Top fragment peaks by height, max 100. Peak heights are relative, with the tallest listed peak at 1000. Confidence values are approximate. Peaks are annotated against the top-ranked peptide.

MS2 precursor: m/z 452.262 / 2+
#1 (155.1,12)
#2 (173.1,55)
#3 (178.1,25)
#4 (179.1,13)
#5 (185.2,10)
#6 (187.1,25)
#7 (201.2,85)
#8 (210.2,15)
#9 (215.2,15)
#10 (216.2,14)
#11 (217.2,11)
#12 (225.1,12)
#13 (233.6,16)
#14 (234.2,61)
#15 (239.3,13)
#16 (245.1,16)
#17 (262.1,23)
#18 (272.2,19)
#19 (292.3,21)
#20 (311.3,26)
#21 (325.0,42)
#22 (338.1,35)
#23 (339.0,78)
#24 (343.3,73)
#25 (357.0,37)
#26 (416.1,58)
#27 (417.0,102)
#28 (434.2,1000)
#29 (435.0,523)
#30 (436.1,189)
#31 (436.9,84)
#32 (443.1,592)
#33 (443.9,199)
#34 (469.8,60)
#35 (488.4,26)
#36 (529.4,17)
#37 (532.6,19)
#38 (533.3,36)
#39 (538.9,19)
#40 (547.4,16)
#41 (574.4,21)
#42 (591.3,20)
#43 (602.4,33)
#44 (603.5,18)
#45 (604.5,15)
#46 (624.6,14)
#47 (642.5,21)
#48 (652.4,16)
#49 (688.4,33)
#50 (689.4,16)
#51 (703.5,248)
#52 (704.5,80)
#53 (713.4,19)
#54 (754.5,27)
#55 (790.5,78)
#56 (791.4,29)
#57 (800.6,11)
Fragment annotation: 262.1 y2 +S[Formyl]K, 488.4 y4 +LI, 602.4 y5 +N, 703.5 y6 +T, 790.5 y7 +S, 201.2 b2 +LS, 642.5 b6, 173.1 a2, 443.1 precursor-H2O²⁺, 704.5 y6 13C, 791.4 y7 13C
Likeliest peptide: LSTNLIS[Formyl]K (0.80)
Neutral mass: 902.509 Da

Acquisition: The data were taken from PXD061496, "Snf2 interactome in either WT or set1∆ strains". The sample material stems from Saccharomyces cerevisiae. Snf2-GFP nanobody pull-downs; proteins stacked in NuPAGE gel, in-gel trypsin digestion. Experimental condition: material: Snf2-GFP affinity purification; extract: GFP nanobody pull-down, in-gel trypsin digest. The enzyme used for digestion was trypsin. Recorded on Orbitrap Fusion. Low-resolution MS/MS; allow 0.5 m/z on fragment masses.